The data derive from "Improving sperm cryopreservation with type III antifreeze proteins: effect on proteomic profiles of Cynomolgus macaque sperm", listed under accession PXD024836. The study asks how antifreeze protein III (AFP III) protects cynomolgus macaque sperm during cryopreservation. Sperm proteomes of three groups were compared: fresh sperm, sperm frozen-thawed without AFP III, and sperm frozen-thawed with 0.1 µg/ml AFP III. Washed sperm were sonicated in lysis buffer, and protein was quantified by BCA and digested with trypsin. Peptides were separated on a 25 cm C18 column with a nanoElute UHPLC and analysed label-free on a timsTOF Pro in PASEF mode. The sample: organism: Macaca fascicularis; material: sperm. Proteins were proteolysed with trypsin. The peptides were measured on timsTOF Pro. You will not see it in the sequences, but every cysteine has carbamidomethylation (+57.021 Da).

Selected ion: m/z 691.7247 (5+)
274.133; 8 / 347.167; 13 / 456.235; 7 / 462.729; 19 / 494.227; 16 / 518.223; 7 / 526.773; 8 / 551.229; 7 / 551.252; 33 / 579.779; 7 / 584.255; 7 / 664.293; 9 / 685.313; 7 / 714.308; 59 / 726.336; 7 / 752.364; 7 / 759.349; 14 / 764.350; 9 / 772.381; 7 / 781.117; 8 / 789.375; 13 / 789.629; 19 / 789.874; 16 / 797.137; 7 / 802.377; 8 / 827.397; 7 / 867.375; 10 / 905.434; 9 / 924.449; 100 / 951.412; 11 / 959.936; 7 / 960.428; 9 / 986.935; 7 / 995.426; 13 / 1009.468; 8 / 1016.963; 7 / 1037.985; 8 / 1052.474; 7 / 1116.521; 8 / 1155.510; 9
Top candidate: NWAGTGHSLQQVTGHDHYNADLKPIYGFN(deam)GR - high, 85%
Mods: deamidation on N29; Theoretical neutral mass: 3453.6239 Da; Precursor error: -10.6 ppm; Bond coverage: 11 of 30; Measured neutral mass: 3453.587 Da; Residues whose order the peaks leave open: N1-L9, Q11-T13, H15-Y18, N19-L22, K23-P24, N29-R31
Peak identities: 347.167 [y3], 494.227 [y4], 551.252 [y5], 714.308 [y6], 827.397 [y7], 526.773 [y9(2+)], 1009.468 [y17(2+)], 1037.985 [y18(2+)], 924.449 [b9], 462.729 [b9(2+)], 1052.474 [b10], 995.426 [b18(2+)], 518.223 [b10-NH3(2+)], 986.935 [b18-NH3(2+)]